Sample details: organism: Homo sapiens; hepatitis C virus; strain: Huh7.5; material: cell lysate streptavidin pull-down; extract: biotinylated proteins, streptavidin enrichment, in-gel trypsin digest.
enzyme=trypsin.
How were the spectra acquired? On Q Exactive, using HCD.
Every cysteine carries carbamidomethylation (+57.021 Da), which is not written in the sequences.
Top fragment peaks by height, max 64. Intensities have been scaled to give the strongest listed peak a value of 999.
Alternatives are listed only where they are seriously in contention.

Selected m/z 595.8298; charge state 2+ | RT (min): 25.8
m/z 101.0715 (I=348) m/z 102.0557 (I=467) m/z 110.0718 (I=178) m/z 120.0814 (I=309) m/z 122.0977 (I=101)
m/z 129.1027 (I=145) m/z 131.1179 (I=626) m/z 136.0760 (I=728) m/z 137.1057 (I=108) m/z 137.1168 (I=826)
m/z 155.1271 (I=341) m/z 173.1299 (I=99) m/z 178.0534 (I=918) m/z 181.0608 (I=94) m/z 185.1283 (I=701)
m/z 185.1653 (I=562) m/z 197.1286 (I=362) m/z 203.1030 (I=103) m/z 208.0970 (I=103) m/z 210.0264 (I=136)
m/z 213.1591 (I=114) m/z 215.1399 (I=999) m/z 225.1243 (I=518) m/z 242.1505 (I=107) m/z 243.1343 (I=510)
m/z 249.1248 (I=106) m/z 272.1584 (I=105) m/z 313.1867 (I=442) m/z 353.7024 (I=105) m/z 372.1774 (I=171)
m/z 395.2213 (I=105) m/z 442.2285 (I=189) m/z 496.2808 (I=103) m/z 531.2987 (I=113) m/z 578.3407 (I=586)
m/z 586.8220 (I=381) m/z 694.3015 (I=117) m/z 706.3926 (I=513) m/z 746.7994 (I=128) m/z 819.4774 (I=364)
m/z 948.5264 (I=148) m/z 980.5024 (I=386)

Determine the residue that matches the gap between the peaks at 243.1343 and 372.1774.
The gap comes to 129.0431. The residue that fits is glutamate (E), residue mass 129.0426.

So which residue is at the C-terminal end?
The residue is arginine (R).

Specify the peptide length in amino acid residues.
9 residues.

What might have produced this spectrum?
#1 ELELQK[+8.0142]EQR[+10.0083], probability 0.99

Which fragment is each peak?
{"101.07": "imm(Q)", "102.06": "a1", "185.13": "y1", "215.14": "a2", "225.12": "b2-H2O", "242.15": "internal-LQ", "243.13": "b2", "313.19": "y2", "353.70": "y5²⁺", "372.18": "b3", "442.23": "y3", "578.34": "y4", "586.82": "p-H2O²⁺", "706.39": "y5", "819.48": "y6", "948.53": "y7"}

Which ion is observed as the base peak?
m/z 215.1399 represents a2, namely the first 2 residues (EL), charge 1+, minus CO.

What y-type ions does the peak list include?
y1, y2, y3, y4, y5, y6 and y7.

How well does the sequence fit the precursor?
Taking 595.8284 as the calculated m/z, the error equals +2.4 ppm.

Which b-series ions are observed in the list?
b2 and b3.